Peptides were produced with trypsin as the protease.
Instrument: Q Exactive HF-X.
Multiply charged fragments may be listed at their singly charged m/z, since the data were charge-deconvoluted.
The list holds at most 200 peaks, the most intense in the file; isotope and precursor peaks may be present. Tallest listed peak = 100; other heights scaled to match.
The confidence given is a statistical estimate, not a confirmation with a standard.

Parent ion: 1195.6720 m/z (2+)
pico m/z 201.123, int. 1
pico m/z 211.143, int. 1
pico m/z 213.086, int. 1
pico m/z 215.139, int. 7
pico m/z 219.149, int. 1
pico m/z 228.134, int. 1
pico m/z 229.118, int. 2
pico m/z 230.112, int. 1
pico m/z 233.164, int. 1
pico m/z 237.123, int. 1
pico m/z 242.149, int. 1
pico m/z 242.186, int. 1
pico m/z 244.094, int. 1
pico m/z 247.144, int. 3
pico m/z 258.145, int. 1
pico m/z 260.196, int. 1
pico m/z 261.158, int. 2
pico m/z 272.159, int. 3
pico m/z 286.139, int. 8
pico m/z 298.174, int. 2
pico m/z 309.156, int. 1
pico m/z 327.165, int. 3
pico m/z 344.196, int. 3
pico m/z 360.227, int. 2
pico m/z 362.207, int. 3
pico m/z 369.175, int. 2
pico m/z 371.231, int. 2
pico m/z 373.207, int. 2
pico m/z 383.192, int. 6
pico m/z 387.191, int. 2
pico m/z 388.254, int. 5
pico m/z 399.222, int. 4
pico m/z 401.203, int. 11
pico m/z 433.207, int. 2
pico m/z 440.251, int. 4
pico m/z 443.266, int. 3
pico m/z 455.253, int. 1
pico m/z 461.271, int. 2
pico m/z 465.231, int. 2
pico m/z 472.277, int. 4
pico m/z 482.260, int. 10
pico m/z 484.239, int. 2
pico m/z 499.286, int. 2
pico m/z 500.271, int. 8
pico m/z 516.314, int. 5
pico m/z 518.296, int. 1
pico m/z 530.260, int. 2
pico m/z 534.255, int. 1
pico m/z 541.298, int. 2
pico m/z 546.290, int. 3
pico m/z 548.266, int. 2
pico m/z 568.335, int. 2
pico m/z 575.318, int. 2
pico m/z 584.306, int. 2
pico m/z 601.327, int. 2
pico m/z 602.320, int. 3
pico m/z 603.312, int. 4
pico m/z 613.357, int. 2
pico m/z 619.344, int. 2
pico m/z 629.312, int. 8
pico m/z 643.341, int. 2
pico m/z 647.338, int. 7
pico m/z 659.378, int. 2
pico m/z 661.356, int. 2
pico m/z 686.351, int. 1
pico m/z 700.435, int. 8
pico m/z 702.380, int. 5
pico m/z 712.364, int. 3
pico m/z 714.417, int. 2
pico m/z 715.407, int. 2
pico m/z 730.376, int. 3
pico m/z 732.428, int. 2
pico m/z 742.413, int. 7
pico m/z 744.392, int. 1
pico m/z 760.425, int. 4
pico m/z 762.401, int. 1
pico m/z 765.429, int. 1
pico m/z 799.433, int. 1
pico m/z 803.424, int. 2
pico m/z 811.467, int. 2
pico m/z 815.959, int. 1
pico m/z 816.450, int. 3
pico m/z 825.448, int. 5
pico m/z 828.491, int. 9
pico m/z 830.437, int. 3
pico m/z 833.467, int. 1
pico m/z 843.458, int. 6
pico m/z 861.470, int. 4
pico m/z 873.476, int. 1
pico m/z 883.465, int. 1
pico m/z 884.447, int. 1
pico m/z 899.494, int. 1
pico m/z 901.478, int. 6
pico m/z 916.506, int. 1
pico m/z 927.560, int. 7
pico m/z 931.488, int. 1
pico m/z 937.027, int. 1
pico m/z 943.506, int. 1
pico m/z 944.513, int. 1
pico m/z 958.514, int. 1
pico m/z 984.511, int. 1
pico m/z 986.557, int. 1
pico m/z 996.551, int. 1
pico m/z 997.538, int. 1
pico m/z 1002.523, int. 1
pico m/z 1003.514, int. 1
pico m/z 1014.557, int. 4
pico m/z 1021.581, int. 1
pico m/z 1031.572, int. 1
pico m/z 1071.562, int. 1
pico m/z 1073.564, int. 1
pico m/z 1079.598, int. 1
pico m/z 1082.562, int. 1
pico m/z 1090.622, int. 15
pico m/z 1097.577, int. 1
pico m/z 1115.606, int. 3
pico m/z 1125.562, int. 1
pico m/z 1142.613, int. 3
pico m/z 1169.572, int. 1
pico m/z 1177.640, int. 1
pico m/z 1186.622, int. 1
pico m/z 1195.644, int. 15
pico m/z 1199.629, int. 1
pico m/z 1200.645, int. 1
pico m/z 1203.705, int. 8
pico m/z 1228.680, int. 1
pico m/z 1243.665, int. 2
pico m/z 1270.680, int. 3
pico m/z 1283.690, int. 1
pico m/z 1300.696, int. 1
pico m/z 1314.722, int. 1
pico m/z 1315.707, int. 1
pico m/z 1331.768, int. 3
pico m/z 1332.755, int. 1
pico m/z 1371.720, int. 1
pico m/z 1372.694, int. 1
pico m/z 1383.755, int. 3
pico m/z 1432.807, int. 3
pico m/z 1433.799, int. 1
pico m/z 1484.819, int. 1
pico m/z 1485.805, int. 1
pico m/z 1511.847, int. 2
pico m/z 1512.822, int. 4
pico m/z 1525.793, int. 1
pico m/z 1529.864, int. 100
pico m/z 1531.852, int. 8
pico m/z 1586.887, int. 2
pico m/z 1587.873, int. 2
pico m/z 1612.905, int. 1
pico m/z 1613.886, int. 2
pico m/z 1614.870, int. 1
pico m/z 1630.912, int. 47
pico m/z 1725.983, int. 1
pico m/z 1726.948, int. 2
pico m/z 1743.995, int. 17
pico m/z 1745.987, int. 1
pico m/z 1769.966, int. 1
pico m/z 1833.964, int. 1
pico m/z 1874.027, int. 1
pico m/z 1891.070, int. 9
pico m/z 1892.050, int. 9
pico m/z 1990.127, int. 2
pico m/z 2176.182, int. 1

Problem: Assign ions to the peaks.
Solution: y2 (260.20), y4 (388.25), y5 (516.31), y7 (700.44), y8 (828.49), y9 (927.56), y10 (1090.62), y11 (1203.71), y12 (1331.77), y13 (1432.81), y14 (1529.86), y14 2+ (765.43), y15 (1630.91), y15 2+ (815.96), y16 (1744.00), y17 (1891.07), y18 (1990.13), y20 (2176.18), b2 (215.14), b3 (272.16), b4 (401.20), b5 (500.27), b6 (647.34), b7 (760.43), b8 (861.47), b9 (958.51), y2-H2O (242.19), y4-NH3 (371.23), y5-NH3 (499.29), y8-NH3 (811.47), y14-H2O (1511.85), y15-H2O (1612.91), y15-NH3 (1613.89), y16-H2O (1725.98), y17-NH3 (1874.03), y17-H2O 2+ (937.03), y18-H2O 2+ (986.56), y20-H2O 2+ (1079.60), b4-H2O (383.19), b5-H2O (482.26), b7-H2O (742.41), b8-H2O (843.46), b12-NH3 (1283.69), a4 (373.21), a5 (472.28), a6 (619.34), a7 (732.43), int EV-CO (201.12), int VF-CO (219.15), int VQ (228.13), int EV (229.12), int TQ (230.11), int FL-CO (233.16), int QI (242.15), int VF (247.14), int FL (261.16), int GEV (286.14), int PTQ-H2O (309.16), int PTQ (327.17), int FLT-H2O (344.20), int VFL (360.23), int FLT (362.21), int LGEV (399.22), int GEVF (433.21), int PTQI (440.25), int VFLT (461.27), int PTQIY (603.31), int PTQIYV (702.38), y13 isotope (1433.80)

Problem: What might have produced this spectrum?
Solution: TLGEVFLTPTQIYVQAIQGALK, probability 0.99

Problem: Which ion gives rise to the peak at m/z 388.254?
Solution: The peak at m/z 388.254 is y4: the last 4 residues (GALK), charge 1+.

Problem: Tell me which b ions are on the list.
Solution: b2, b3, b4, b5, b6, b7, b8 and b9.

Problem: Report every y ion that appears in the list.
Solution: y2, y4, y5, y7, y8, y9, y10, y11, y12, y13, y14, y15, y16, y17, y18 and y20.